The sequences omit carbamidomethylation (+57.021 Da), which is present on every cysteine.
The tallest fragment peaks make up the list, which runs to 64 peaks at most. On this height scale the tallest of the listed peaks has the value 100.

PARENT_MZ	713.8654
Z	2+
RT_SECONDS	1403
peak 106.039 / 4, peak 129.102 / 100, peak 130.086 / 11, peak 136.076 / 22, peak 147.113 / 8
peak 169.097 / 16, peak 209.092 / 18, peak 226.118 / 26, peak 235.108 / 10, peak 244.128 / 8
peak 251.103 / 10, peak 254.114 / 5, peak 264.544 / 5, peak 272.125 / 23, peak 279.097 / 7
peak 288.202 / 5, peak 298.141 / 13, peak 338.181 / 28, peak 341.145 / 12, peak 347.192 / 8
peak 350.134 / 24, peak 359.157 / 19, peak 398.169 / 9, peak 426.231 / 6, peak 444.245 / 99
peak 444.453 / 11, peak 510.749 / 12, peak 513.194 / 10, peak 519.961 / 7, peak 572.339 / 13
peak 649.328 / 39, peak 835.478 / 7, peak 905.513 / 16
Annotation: y1 = 147.113; y3 = 347.192; y4 = 444.245; y5 = 572.339; y8 = 905.513; b2 = 244.128; b3 = 359.157; y1-H2O = 129.102; y1-NH3 = 130.086; y4-H2O = 426.231; b2-H2O = 226.118; b3-H2O = 341.145; internal PA = 169.097; internal YA = 235.108; internal DY-CO = 251.103; internal DY = 279.097; internal PAE = 298.141; internal DYA = 350.134; internal YAY = 398.169; internal DYAY = 513.194; Y immonium = 136.076
Interpretation: DKDYAYVKPAEK
How sure: confident
Mods: none; Mass error: +1.6 ppm; Explained intensity: 73%; Cleavages seen: 7 of 11; Neutral mass: 1425.716 Da; Residues whose order the peaks leave open: D1-K2, A5-V7, A10-E11

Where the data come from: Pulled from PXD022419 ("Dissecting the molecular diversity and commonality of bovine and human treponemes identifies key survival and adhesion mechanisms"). Experimental condition: material: cell pellet. enzyme=trypsin. Measurements were performed with Q Exactive as the instrument.